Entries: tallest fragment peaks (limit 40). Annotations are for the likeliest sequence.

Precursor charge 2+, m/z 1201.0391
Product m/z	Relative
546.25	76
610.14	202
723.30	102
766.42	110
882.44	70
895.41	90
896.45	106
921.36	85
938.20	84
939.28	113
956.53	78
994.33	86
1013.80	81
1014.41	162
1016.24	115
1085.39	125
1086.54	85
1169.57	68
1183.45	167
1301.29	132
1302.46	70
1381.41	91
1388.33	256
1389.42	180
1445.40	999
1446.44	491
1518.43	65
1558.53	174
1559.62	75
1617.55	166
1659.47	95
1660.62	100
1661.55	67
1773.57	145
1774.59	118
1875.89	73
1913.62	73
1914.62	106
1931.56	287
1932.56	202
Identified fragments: 610.14 = y6 or b7-H2O; 723.30 = y7 or y14 2+; 938.20 = b10-H2O; 939.28 = b10-NH3; 956.53 = b10; 1014.41 = y9; 1016.24 = y20 2+; 1085.39 = y10; 1086.54 = y10 13C; 1169.57 = b13-H2O; 1301.29 = y12; 1302.46 = y12 13C; 1388.33 = y13; 1389.42 = y13 13C; 1445.40 = y14; 1446.44 = y14 13C; 1558.53 = y15; 1559.62 = y15 13C; 1659.47 = y16; 1773.57 = y17; 1913.62 = y19-H2O; 1914.62 = y19-NH3; 1931.56 = y19; 1932.56 = y19 13C
Match: NGQAVGTNTIGSSEAC[+57.0215]MLGGM[+15.9949]AMK - 50% or NGQAVGTNTIGSSEAC[+57.0215]MLGGMAM[+15.9949]K - 50%
These differ only in where the modification sits.

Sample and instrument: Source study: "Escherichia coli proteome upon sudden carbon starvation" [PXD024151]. Organism: Escherichia coli. Sample details: material: cells. Protease: trypsin. Acquisition: CID on LTQ Orbitrap Elite. Low-resolution MS/MS; allow 0.5 m/z on fragment masses.